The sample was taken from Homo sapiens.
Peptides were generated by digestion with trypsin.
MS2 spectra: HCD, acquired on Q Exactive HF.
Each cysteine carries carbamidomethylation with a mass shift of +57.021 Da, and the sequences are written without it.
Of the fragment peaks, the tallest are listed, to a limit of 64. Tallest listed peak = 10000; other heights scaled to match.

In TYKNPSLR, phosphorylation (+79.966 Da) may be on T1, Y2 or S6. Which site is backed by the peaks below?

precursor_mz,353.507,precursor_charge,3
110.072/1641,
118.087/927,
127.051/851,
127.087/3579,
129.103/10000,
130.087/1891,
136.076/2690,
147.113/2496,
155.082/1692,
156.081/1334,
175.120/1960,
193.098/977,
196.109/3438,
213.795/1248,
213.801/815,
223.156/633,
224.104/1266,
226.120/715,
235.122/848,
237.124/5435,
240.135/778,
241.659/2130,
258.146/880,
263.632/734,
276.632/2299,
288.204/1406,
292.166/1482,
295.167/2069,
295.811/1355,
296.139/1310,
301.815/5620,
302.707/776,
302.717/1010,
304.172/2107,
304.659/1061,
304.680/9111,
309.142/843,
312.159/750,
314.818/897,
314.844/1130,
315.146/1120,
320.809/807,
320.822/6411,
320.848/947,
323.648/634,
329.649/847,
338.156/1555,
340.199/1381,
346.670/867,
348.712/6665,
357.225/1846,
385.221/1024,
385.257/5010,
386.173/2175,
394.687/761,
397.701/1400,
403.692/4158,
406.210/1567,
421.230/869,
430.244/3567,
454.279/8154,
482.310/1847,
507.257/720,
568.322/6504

Localization to S6 is in line with y4^2 at 276.632, y6^2 at 397.701 and b4 at 507.257; localization to Y2 is not. y4^2 at 276.632, y6^2 at 397.701 and b4 at 507.257 can be explained by S6 but not by T1. The modification sits at S6, so the peptide is TYKNPS[Phospho]LR.

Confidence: 0.99
Peak identities: y4-H3PO4 = 454.279 | y6-H3PO4^2 = 348.712 | y5-H3PO4 = 568.322 | a2 = 237.124 | y7-H3PO4^2 = 430.244 | Y immonium = 136.076 | y4^2 = 276.632 | y1 = 175.120 | y3-H3PO4 = 357.225 | internal-YKN = 406.210 | y2 = 288.204 | y6^2 = 397.701 | internal-KNP = 340.199 | parent-H3PO4^3 = 320.848 | b4 = 507.257